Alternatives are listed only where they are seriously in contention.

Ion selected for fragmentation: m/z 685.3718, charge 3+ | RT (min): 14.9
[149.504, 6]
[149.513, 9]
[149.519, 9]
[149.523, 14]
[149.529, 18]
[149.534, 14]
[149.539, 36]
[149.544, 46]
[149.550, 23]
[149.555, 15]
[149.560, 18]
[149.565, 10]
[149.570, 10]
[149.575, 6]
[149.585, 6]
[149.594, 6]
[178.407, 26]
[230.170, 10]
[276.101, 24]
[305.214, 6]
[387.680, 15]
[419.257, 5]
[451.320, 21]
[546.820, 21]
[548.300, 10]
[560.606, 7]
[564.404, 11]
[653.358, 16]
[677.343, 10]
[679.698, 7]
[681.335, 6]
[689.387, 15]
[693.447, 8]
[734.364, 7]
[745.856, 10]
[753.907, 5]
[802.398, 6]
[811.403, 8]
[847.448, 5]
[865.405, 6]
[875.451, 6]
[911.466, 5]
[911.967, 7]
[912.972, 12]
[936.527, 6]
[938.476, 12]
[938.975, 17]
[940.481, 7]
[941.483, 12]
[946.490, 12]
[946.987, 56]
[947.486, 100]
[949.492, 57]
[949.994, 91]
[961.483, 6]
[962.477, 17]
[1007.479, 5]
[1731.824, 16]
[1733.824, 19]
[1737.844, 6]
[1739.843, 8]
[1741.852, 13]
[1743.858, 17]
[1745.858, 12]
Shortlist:
1. [TMTpro]-NEEGLDRNEEIK[TMTpro] 99%
Modifications: a TMTpro tag on the N-terminus and a TMTpro tag on K12 | Chemical formula: C74[13C]14H146N20[15N]4O31 | Theoretical neutral mass: 2053.0937 Da | Precursor error: -0.1 ppm | Matched intensity: 17% | Cleavages seen: 10 of 11 | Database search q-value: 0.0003 | Protein match: A-kinase anchor protein 1, mitochondrial (AKAP1, Q92667) | Protein positions: 334-345 | Order taken from the database: N8-E9
Peak assignments: 451.320 is y1; 564.404 is y2; 693.447 is y3; 936.527 is y5; 546.820 is y6 2+; 689.387 is y9 2+; 753.907 is y10 2+; 419.257 is b1; 548.300 is b2; 677.343 is b3; 734.364 is b4; 847.448 is b5; 962.477 is b6; 681.335 is b9 2+; 745.856 is b10 2+; 802.398 is b11 2+; 679.698 is precursor-NH3 3+; 305.214 is cleaved tag

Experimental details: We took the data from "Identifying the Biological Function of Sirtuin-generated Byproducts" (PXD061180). This sample is of Homo sapiens origin. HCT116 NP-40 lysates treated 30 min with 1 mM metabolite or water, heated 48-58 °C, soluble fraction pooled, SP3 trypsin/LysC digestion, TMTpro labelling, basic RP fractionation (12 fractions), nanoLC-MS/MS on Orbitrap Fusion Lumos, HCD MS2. Sample conditions: strain: HCT116; material: cell lysate; extract: soluble fraction after 48-58 °C heat gradient; multiplexed treatments: water control, O-acetyl-ADP-ribose, ADP-ribose, nicotinamide, NAD, AMP (1 mM each). Protein digestion was performed with trypsin. Instrument: Orbitrap Fusion Lumos (fragmentation by HCD).